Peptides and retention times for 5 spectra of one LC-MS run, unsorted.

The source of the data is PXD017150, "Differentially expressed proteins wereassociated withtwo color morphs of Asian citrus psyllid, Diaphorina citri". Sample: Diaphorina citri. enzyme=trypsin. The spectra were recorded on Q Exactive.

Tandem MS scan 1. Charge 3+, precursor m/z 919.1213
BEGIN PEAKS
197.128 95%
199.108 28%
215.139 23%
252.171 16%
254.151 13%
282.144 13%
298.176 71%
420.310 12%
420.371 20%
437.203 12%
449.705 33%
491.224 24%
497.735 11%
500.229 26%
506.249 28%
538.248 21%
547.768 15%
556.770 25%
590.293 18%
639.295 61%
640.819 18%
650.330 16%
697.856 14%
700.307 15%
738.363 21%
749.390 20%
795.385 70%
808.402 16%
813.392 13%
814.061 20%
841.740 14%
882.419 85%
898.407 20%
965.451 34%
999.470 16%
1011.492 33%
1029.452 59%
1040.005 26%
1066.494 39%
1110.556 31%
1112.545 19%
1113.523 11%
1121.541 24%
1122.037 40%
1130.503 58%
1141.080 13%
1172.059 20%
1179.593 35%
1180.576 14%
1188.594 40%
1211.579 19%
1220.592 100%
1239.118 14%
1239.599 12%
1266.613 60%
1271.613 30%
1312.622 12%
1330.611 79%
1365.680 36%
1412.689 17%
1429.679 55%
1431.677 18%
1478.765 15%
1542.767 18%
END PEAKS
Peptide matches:
- LTTPTYGDLNHLVSLTM[+15.9949]SGVTTC[+45.9877]LR (0.99)
Matched peaks:
- b2-H2O, 197.13
- int(TP), 199.11
- b2, 215.14
- b3-H2O, 298.18
- y3, 437.20
- y4, 538.25
- y5, 639.30
- y6, 738.36
- y7, 795.39
- y22³⁺, 814.06
- y8, 882.42
- y9-CH4SO, 965.45
- y18²⁺, 1011.49
- y9, 1029.45
- y19²⁺, 1040.01
- y20²⁺, 1121.54
- y20²⁺+i, 1122.04
- y10, 1130.50
- y21²⁺, 1172.06
- y11-CH4SO, 1179.59
- y22-CH4SO²⁺, 1188.59
- y22-H2O²⁺, 1211.58
- y22²⁺, 1220.59
- y12-CH4SO, 1266.61
- y12, 1330.61
- y13-CH4SO, 1365.68
- y13, 1429.68
- y14-CH4SO, 1478.77
- y14, 1542.77
tR = 79.3 min

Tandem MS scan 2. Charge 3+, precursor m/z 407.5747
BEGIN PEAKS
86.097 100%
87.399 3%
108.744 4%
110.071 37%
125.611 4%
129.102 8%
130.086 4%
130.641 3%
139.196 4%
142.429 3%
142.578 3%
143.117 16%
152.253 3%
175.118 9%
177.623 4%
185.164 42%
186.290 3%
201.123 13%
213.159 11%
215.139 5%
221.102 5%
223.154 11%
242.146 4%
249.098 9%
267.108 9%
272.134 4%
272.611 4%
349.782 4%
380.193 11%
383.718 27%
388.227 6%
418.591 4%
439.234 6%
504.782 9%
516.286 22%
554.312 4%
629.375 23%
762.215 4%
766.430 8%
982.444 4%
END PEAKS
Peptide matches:
- LVIEHIQVNR (0.99)
Matched peaks:
- L/I immonium, 86.10
- H immonium, 110.07
- y1, 175.12
- a2, 185.16
- b2, 213.16
- int(EH-H2O), 249.10
- int(EH), 267.11
- y2-NH3, 272.13
- int(IEH), 380.19
- y6²⁺, 383.72
- y3, 388.23
- y7-H2O²⁺, 439.23
- y8²⁺, 504.78
- y4, 516.29
- y9²⁺, 554.31
- y5, 629.38
- y6, 766.43
tR = 30.3 min

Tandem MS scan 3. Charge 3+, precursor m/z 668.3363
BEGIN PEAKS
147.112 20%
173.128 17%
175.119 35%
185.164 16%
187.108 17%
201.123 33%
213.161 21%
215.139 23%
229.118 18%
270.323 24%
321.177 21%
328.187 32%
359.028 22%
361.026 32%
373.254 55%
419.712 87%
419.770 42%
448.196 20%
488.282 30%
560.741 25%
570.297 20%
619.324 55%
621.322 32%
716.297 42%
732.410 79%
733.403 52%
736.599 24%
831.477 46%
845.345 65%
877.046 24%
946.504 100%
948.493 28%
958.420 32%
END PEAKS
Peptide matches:
- GHYTEGAELVDVIMDVVR (0.99)
Matched peaks:
- y1, 175.12
- int(LV-CO), 185.16
- int(LV), 213.16
- int(LVD), 328.19
- y3, 373.25
- y4, 488.28
- y5, 619.32
- b7, 716.30
- y6, 732.41
- y7, 831.48
- b8, 845.35
- y8, 946.50
- b9, 958.42
tR = 97.1 min

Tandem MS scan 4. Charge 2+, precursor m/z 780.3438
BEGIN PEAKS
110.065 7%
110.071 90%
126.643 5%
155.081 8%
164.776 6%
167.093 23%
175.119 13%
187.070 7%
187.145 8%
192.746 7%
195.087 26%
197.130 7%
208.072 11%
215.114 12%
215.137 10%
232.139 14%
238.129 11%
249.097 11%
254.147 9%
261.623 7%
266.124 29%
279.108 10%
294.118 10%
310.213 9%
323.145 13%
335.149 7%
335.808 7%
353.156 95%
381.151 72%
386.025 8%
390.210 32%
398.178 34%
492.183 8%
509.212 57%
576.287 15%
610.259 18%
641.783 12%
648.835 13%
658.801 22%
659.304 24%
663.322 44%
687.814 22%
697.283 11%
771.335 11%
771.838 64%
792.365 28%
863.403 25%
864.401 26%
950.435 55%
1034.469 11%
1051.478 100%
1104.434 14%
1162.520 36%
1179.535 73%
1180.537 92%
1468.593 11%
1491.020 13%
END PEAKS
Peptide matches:
- DAGHQTSAESWGTGR (0.99)
Matched peaks:
- H immonium, 110.07
- int(GH-CO), 167.09
- y1, 175.12
- b2, 187.07
- int(GH), 195.09
- y2-NH3, 215.11
- y2, 232.14
- int(HQ-CO), 238.13
- int(HQ), 266.12
- int(GHQ), 323.15
- a4, 353.16
- b4, 381.15
- y4, 390.21
- b5-NH3, 492.18
- b5, 509.21
- y5, 576.29
- b6, 610.26
- y12²⁺, 658.80
- y12²⁺+i, 659.30
- y6, 663.32
- b7, 697.28
- prec-H2O²⁺, 771.34
- prec-NH3²⁺, 771.84
- y7, 792.37
- y8, 863.40
- y8+i, 864.40
- y9, 950.44
- y10-NH3, 1034.47
- y10, 1051.48
- y11-NH3, 1162.52
- y11, 1179.54
- y11+i, 1180.54
tR = 16.9 min

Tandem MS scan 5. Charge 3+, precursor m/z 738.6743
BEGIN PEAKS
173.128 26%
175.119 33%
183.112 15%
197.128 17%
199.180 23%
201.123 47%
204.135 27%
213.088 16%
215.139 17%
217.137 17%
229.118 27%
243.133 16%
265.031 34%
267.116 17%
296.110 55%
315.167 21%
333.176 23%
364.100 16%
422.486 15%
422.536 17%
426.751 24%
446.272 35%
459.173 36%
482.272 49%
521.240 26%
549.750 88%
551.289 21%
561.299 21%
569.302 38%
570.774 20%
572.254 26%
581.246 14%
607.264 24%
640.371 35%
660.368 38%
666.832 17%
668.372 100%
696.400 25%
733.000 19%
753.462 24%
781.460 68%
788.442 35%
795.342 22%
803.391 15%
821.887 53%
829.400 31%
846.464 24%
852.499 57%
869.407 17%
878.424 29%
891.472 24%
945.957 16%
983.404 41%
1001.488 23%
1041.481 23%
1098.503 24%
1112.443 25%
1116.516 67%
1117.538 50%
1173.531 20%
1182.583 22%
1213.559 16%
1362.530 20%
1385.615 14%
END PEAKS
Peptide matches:
- RPLDSVLAC[+45.9877]DGPDKEIYC[+45.9877]K (0.99)
Matched peaks:
- b3-H2O²⁺, 175.12
- int(LD-CO), 201.12
- int(PD), 213.09
- int(EI-CO), 215.14
- int(LD), 229.12
- int(EI), 243.13
- int(C[+45.9877]D), 265.03
- y2, 296.11
- b8²⁺, 426.75
- y3, 459.17
- b4, 482.27
- y8²⁺, 521.24
- y9²⁺, 549.75
- b5-H2O, 551.29
- b5, 569.30
- y4, 572.25
- y10²⁺, 607.26
- b6, 668.37
- prec-NH3³⁺, 733.00
- a7, 753.46
- b7, 781.46
- b15²⁺, 821.89
- y6, 829.40
- b8, 852.50
- b16-H2O²⁺, 869.41
- b16²⁺, 878.42
- b9, 1001.49
- y8, 1041.48
- y9, 1098.50
- b10, 1116.52
- b11, 1173.53
- y11, 1362.53
- b13, 1385.62
tR = 55.4 min